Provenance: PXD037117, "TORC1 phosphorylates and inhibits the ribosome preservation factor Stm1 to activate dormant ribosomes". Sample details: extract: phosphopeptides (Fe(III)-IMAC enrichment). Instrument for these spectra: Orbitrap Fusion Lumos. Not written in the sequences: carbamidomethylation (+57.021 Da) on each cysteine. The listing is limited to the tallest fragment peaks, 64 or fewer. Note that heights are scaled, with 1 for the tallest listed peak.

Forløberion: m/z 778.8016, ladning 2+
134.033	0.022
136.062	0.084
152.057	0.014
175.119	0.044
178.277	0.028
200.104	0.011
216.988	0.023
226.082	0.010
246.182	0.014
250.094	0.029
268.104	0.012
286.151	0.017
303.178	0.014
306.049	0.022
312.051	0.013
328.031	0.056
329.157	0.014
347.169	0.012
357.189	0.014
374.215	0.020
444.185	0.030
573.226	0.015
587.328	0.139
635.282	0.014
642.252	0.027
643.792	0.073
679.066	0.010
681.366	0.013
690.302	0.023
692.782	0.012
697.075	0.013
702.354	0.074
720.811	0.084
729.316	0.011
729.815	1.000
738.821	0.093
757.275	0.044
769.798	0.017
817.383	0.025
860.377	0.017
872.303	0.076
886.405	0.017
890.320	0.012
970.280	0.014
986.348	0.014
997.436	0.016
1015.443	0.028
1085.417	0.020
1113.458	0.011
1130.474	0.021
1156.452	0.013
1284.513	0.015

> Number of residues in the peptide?
Residues: 14.

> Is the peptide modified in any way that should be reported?
Yes, the peptide carries phosphorylation on S6.

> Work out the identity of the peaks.
y1+ +R	175.119
y2+ +Q	303.178
y3+ +A	374.215
y6+ +GGV	587.328
y7+ +D	702.354
y8+ +D	817.383
y12++	692.782
b3+ +GDR	329.157
b4+ +D	444.185
b5+ +E	573.226
b8+ +S[Phospho]DD	970.280
y2-NH3+	286.151
y3-NH3+	357.189
y9-H3PO4+	886.405
y10-H3PO4+	1015.443
y11-H3PO4+	1130.474
y12-H3PO4++	643.792
b6-H3PO4+	642.252
b7-H3PO4+	757.275
b8-H3PO4+	872.303
b10-H3PO4+	986.348
b11-H3PO4+	1085.417
b12-H3PO4+	1156.452
b13-H3PO4+	1284.513
prec-H3PO4++	729.815
prec-H2O++	769.798
internal-AQ	200.104

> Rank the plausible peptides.
GDRDES[Phospho]DDGGVAQR (secure, 99%)

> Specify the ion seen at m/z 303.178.
Ion y2+ is the peak at m/z 303.178: the last 2 residues (QR), charge 1+.